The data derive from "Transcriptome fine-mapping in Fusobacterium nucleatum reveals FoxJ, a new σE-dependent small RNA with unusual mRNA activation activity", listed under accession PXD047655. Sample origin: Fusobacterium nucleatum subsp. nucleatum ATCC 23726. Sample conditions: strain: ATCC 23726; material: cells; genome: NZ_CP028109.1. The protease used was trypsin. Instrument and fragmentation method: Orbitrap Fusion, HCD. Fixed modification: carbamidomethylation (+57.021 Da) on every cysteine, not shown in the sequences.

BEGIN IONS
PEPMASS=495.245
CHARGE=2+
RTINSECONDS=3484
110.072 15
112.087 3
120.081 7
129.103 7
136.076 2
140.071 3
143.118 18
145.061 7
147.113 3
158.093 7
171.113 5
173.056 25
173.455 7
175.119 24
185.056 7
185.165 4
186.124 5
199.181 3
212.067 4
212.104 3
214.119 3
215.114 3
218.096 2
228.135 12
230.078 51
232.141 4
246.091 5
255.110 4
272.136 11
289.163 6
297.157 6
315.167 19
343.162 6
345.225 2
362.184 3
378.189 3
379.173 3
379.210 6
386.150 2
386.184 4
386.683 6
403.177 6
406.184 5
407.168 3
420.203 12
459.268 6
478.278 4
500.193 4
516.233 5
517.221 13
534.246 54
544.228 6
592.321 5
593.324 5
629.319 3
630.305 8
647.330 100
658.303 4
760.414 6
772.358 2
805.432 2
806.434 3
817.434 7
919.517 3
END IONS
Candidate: DGGIINMNR
Posterior probability: 99%
Cleavages seen: 7 of 8
Protein match: Outer membrane autotransporter barrel domain protein (HMPREF0397_1639, D5REK4)
Location: 761-769
Protein's organism: Fusobacterium nucleatum
Residues the ladder does not order: D1-G2
Peak identities: 112.087 [imm. R-NH3]; 143.118 [internal GI-CO]; 145.061 [a2]; 158.093 [y1-NH3]; 171.113 [internal GI]; 173.056 [b2]; 175.119 [y1]; 212.067 [b3-H2O]; 218.096 [internal NM-CO]; 228.135 [internal IN]; 230.078 [b3]; 246.091 [internal NM]; 272.136 [y2-NH3]; 289.163 [y2]; 315.167 [a4]; 343.162 [b4]; 403.177 [y3-NH3]; 420.203 [y3]; 516.233 [y4-H2O]; 517.221 [y4-NH3]; 534.246 [y4]; 630.305 [y5-NH3]; 647.330 [y5]; 760.414 [y6]; 817.434 [y7]